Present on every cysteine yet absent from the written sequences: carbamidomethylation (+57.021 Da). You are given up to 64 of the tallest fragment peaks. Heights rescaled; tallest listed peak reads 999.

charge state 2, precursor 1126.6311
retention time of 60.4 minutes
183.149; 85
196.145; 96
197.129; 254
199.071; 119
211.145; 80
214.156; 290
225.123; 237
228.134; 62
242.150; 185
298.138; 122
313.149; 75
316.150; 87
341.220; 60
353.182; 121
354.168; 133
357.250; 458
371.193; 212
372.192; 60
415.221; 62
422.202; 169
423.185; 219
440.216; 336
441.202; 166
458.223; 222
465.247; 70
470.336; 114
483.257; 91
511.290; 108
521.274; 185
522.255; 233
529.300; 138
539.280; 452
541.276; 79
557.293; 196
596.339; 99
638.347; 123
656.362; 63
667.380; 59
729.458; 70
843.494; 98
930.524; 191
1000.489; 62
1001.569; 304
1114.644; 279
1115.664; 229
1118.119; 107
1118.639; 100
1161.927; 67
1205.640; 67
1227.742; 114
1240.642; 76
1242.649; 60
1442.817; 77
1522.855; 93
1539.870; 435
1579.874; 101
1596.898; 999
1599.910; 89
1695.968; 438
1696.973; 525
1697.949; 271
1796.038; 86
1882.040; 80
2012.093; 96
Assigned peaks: 357.250 (y3 +PIK) | 470.336 (y4 +L) | 729.458 (y7 +TSA) | 843.494 (y8 +N) | 930.524 (y9 +S) | 1001.569 (y10 +A) | 1114.644 (y11 +I) | 1227.742 (y12 +I) | 1442.817 (y14 +NT) | 1539.870 (y15 +P) | 1596.898 (y16 +G) | 1695.968 (y17 +V) | 1882.040 (y19 +SV) | 242.150 (b2 +QI) | 371.193 (b3 +E) | 458.223 (b4 +S) | 557.293 (b5 +V) | 656.362 (b6 +V) | 1522.855 (y15-NH3) | 1579.874 (y16-NH3) | 225.123 (b2-NH3) | 353.182 (b3-H2O) | 354.168 (b3-NH3) | 440.216 (b4-H2O) | 441.202 (b4-NH3) | 539.280 (b5-H2O) | 638.347 (b6-H2O) | 214.156 (a2) | 529.300 (a5) | 1118.119 (prec-NH3++) | 183.149 (LP-CO internal) | 211.145 (LP internal) | 298.138 (ESV-H2O internal) | 313.149 (PNT internal) | 316.150 (ESV internal) | 415.221 (ESVV internal) | 1696.973 (y17 M+1)
Top hit: QIESVVGPNTIIASNTSALPIK
P(correct): 99%
Calculated monoisotopic mass: 2251.2424 Da | Precursor mass error: +2.3 ppm | Bonds covered: 15 of 21 | Residues whose order the peaks leave open: Q1-I2, N9-T10, T16-A18, P20-K22

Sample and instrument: The proteins underwent trypsin digestion. Fragmentation was carried out by HCD.